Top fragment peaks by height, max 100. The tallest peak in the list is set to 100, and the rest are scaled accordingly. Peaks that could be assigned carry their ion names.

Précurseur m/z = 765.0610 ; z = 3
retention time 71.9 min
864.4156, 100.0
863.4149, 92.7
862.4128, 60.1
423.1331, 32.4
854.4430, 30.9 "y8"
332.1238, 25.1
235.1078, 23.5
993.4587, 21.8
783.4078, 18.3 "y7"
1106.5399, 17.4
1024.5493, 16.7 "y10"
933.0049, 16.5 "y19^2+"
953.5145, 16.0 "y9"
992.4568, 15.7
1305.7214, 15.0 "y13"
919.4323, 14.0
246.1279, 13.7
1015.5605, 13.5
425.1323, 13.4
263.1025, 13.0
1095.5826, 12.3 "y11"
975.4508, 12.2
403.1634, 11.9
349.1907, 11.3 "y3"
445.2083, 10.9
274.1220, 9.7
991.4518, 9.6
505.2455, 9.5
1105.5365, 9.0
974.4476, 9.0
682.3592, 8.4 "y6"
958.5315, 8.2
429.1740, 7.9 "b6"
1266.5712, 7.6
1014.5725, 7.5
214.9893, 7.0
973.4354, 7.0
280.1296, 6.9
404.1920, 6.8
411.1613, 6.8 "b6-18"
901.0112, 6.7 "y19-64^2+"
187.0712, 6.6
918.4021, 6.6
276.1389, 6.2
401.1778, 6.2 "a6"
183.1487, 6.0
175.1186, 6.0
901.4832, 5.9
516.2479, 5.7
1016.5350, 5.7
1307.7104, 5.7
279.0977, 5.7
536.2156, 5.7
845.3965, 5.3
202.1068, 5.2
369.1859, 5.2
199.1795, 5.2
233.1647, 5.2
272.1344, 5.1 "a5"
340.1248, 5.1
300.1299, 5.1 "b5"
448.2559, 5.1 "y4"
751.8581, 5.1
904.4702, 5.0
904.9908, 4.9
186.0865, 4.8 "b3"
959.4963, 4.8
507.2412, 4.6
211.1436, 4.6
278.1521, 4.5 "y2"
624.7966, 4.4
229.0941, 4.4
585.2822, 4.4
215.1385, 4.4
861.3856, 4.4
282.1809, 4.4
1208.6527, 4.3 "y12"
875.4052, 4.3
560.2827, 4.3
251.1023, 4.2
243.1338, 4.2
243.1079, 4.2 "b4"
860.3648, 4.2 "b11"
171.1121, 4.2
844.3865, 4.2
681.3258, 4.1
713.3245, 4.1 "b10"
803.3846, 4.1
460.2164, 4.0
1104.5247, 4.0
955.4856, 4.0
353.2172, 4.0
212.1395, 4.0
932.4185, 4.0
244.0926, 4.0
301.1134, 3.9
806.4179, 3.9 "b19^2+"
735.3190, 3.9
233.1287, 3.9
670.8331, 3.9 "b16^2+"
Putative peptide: AGGGGEGGGLM(ox)KPLAAVATSFVAMK (firm, 99%)
Mods: oxidation on M11; Error: +0.2 ppm; Bond coverage: 17 of 24; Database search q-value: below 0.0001; Taxon: Ectocarpus siliculosus

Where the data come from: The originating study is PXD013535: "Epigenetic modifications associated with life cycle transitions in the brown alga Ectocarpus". Sample origin: Ectocarpus siliculosus. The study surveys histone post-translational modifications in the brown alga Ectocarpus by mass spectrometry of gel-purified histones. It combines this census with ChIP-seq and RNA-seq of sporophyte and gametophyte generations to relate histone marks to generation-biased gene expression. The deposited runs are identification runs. Sample conditions: strain: Ec32; material: histones from isolated nuclei; extract: acid-extracted histones, SDS-PAGE gel band, protease digest. Protease: trypsin. Instrument: Q Exactive HF-X, HCD.